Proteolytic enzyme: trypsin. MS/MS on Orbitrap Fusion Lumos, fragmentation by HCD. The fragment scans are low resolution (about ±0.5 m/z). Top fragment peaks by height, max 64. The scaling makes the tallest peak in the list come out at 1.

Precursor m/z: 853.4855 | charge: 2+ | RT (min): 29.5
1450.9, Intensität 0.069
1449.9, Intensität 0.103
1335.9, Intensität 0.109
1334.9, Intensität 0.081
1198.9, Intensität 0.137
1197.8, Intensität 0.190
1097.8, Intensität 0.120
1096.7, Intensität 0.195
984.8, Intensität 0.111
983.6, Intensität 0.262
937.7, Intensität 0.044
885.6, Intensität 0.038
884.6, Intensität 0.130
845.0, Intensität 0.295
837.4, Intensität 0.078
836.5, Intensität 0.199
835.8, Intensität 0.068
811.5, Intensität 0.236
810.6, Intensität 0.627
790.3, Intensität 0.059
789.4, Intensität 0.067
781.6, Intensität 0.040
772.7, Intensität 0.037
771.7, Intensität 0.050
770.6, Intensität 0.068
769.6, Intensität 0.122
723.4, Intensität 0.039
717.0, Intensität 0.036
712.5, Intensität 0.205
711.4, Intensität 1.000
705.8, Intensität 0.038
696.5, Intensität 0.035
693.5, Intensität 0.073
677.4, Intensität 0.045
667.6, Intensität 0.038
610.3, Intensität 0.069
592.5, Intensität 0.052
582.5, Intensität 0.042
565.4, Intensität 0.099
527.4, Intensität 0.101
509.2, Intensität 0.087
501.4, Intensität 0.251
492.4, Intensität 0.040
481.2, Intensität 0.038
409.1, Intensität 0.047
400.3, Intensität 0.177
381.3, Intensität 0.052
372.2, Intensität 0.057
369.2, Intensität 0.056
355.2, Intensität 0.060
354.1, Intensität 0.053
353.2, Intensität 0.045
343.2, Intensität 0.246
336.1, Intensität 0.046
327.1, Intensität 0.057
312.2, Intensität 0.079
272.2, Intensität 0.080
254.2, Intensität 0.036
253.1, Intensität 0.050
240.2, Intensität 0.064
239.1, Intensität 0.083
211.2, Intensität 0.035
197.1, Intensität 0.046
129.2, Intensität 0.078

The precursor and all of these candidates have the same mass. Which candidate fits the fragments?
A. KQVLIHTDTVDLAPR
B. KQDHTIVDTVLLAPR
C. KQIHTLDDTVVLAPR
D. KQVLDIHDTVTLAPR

Final answer: B, KQDHTIVDTVLLAPR. In terms of matched b and y ions, the counts are 6 for A, 17 for B, 5 for C and 4 for D.

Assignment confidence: secure
Peak annotations:
y2+: 272.2
y3+: 343.2
y7+: 769.6
y8+: 884.6
y9+: 983.6
y10+: 1096.7
y11+: 1197.8
y12+: 1334.9
y13+: 1449.9
b3+: 372.2
b4+: 509.2
b5+: 610.3
b6+: 723.4
b8+: 937.7
b2-H2O+: 239.1
b3-H2O+: 354.1
b3-NH3+: 355.2
b5-H2O+: 592.5
y7+ M+1: 770.6
y8+ M+1: 885.6
y9+ M+1: 984.8
y10+ M+1: 1097.8
y11+ M+1: 1198.9
y13+ M+1: 1450.9